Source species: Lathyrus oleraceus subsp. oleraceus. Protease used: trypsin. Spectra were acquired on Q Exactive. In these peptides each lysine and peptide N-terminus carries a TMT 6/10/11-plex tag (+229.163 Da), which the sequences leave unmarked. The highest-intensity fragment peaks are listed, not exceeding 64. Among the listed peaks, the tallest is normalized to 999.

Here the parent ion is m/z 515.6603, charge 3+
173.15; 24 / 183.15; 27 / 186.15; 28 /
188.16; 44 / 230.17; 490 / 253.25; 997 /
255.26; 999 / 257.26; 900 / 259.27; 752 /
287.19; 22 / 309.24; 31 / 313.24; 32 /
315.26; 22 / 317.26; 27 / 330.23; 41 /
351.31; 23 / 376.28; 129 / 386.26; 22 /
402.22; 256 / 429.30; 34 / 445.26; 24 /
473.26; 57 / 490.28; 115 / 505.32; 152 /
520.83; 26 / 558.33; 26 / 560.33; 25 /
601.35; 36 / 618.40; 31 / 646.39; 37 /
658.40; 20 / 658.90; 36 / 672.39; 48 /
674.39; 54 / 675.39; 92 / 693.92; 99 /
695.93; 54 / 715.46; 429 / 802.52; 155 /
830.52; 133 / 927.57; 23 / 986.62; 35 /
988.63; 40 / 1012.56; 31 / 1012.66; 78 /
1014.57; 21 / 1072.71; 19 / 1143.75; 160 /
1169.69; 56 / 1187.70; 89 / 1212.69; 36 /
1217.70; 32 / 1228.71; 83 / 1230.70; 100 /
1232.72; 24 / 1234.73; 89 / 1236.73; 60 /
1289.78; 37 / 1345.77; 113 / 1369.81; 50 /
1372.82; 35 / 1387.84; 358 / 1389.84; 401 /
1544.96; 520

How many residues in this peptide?
Residues: 8.

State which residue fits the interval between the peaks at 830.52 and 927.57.
The residue matching the gap of 97.05 is proline (P), residue mass 97.05.

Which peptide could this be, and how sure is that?
GDAKPIEK, probability 0.99

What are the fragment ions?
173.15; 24 n/a / 183.15; 27 n/a / 186.15; 28 n/a /
188.16; 44 n/a / 230.17; 490 cleaved tag / 253.25; 997 n/a /
255.26; 999 n/a / 257.26; 900 n/a / 259.27; 752 n/a /
287.19; 22 b1 / 309.24; 31 n/a / 313.24; 32 n/a /
315.26; 22 n/a / 317.26; 27 n/a / 330.23; 41 n/a /
351.31; 23 n/a / 376.28; 129 y1 / 386.26; 22 n/a /
402.22; 256 b2 / 429.30; 34 n/a / 445.26; 24 a3 /
473.26; 57 b3 / 490.28; 115 n/a / 505.32; 152 y2 /
520.83; 26 b6(2+) / 558.33; 26 n/a / 560.33; 25 n/a /
601.35; 36 n/a / 618.40; 31 y3 / 646.39; 37 n/a /
658.40; 20 n/a / 658.90; 36 n/a / 672.39; 48 n/a /
674.39; 54 n/a / 675.39; 92 n/a / 693.92; 99 n/a /
695.93; 54 n/a / 715.46; 429 y4 / 802.52; 155 a4 /
830.52; 133 b4 / 927.57; 23 b5 / 986.62; 35 n/a /
988.63; 40 n/a / 1012.56; 31 n/a / 1012.66; 78 n/a /
1014.57; 21 n/a / 1072.71; 19 y5 / 1143.75; 160 y6 /
1169.69; 56 b7 / 1187.70; 89 n/a / 1212.69; 36 n/a /
1217.70; 32 n/a / 1228.71; 83 n/a / 1230.70; 100 n/a /
1232.72; 24 n/a / 1234.73; 89 n/a / 1236.73; 60 n/a /
1289.78; 37 n/a / 1345.77; 113 n/a / 1369.81; 50 n/a /
1372.82; 35 n/a / 1387.84; 358 n/a / 1389.84; 401 n/a /
1544.96; 520 precursor

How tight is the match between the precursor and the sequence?
theoretical_mz=515.6587; error=+3.1 ppm.